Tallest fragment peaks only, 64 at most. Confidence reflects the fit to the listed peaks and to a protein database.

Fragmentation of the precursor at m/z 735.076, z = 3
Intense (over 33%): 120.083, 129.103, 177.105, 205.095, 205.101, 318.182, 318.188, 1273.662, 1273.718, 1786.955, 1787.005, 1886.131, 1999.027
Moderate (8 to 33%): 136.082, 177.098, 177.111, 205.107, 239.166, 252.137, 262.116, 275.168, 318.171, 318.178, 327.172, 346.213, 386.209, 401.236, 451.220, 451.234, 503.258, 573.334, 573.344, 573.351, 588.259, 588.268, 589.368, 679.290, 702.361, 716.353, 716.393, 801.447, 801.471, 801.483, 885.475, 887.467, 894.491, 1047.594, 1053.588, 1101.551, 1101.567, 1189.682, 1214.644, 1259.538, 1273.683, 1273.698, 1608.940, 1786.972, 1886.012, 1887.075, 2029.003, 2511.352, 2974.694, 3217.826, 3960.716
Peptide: GFLVGGASLKPEFVDIINAKQ (0.90)
Modifications: none; Elemental formula: C102H163N25O29; Theoretical neutral mass: 2202.2049 Da; Matched intensity: 24%; Bond coverage: 9 of 20; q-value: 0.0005; Protein: Triosephosphate isomerase (TPI1, P60174); Protein positions: 229-249; Residues the ladder does not order: G1-F2, G5-K10, P11-E12, F13-V14, D15-I16, I17-N18, K20-Q21
What each peak is: 120.083 -> imm(F), 177.105 -> a2, 205.095 -> b2, 275.168 -> y2, 318.182 -> b3, 346.213 -> y3, 401.236 -> y7++, 573.334 -> y5, 588.268 -> int(PEFVD), 801.447 -> y7, 885.475 -> y17-NH3++, 1047.594 -> y9, 1273.683 -> y11, 1786.972 -> y17, 1886.012 -> y18

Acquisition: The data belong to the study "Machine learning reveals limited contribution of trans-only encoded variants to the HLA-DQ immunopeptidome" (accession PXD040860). This one is from Homo sapiens. Enzyme: none (no digestion step). The data come from TripleTOF 5600.